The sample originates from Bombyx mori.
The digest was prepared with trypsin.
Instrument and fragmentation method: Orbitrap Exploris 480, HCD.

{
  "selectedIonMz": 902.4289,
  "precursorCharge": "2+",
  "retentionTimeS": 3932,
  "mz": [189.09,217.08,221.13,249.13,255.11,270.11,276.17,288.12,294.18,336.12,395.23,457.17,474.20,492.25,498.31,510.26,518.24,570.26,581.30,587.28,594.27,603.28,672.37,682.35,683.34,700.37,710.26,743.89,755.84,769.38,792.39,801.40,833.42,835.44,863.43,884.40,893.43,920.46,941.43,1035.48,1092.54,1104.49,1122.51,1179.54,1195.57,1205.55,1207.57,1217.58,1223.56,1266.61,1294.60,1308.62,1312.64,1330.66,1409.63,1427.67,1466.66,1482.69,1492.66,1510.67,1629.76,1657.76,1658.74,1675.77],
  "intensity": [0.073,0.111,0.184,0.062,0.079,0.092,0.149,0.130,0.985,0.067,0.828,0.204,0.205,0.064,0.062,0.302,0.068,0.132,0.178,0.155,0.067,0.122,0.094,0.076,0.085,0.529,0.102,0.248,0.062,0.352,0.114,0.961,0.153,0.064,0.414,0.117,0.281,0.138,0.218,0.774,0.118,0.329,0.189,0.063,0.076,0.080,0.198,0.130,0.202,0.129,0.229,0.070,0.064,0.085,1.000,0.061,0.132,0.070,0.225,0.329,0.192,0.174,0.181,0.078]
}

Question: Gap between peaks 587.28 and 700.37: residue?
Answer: The two peaks differ by 113.09; this matches leucine or isoleucine (L/I), residue mass 113.08.

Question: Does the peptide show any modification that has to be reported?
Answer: No, none.

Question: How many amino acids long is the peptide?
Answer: Length: 16 residues.

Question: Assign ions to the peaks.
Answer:
294.18,y2 +FK
395.23,y3 +T
510.26,y4 +D
581.30,y5 +A
682.35,y6 +T
769.38,y7 +S
884.40,y8 +D
941.43,y9 +G
1104.49,y10 +Y
1217.58,y11 +I
1330.66,y12 +I
743.89,y13(2+) +R
801.40,y14(2+) +D
474.20,b4
587.28,b5 +I
700.37,b6 +I
863.43,b7 +Y
920.46,b8 +G
1035.48,b9 +D
518.24,b9(2+)
1122.51,b10 +S
1223.56,b11 +T
1294.60,b12 +A
1409.63,b13 +D
1510.67,b14 +T
755.84,b14(2+)
1657.76,b15 +F
276.17,y2-H2O
492.25,y4-H2O
792.39,y14-H2O(2+)
457.17,b4-NH3
570.26,b5-NH3
683.34,b6-NH3
1205.55,b11-H2O
603.28,b11-H2O(2+)
1492.66,b14-H2O
672.37,a6
835.44,a7
1195.57,a11
1266.61,a12
1482.69,a14
1629.76,a15
893.43,precursor-H2O(2+)
189.09,internal ST
217.08,internal DT
221.13,internal TF-CO
249.13,internal TF
270.11,internal TAD-H2O
288.12,internal TAD
336.12,internal YGD
498.31,internal DRII

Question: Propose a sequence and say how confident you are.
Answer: SDDRIIYGDSTADTFK
Assignment confidence: confident, 99%
Could also be: nothing close

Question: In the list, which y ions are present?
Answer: y2, y3, y4, y5, y6, y7, y8, y9, y10, y11, y12, y13 and y14.

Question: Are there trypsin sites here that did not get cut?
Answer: 1: after R4.

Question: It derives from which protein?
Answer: Low molecular mass lipoprotein PBMHP-6 (P09334), residues 179 to 194 (other genes whose proteins hold it: 2).